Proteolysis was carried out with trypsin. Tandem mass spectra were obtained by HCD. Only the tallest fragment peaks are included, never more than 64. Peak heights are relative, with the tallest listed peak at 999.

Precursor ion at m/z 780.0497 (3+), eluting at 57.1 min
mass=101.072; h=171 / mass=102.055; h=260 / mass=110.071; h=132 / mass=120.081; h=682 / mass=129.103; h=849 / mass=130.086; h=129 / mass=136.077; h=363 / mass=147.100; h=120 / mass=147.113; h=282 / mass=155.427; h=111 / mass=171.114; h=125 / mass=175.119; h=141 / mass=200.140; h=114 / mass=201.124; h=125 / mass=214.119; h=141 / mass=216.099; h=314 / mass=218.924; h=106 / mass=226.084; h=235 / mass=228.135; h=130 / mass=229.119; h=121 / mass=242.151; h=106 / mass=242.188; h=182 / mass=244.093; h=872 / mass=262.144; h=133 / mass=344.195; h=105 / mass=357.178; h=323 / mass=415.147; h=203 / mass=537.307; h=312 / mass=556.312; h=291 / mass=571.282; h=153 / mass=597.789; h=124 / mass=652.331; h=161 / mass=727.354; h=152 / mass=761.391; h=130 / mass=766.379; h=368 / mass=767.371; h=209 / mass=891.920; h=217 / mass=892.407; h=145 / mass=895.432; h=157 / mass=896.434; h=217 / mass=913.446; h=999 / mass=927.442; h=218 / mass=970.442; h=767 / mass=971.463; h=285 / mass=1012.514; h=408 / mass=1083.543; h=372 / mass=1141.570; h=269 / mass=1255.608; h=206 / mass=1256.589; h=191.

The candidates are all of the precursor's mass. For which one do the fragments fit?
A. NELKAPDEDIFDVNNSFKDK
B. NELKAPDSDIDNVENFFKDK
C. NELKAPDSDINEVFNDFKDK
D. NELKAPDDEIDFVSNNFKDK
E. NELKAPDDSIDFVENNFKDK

C

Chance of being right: 99%
Annotation: 147.113 y1, 262.144 y2, 537.307 y4, 652.331 y5, 766.379 y6, 913.446 y7, 1012.514 y8, 1141.570 y9, 571.282 y9++, 1255.608 y10, 891.920 y15++, 927.442 y16++, 244.093 b2, 357.178 b3, 556.312 b5, 970.442 b9, 1083.543 b10, 129.103 y1-H2O, 130.086 y1-NH3, 895.432 y7-H2O, 896.434 y7-NH3, 226.084 b2-H2O, 892.407 b16-H2O++, 216.099 a2, 200.140 int. KA, 201.124 int. DI-CO, 228.135 int. IN, 229.119 int. DI, 242.188 int. LK, 415.147 int. PDSD, 102.055 immonium E, 120.081 immonium F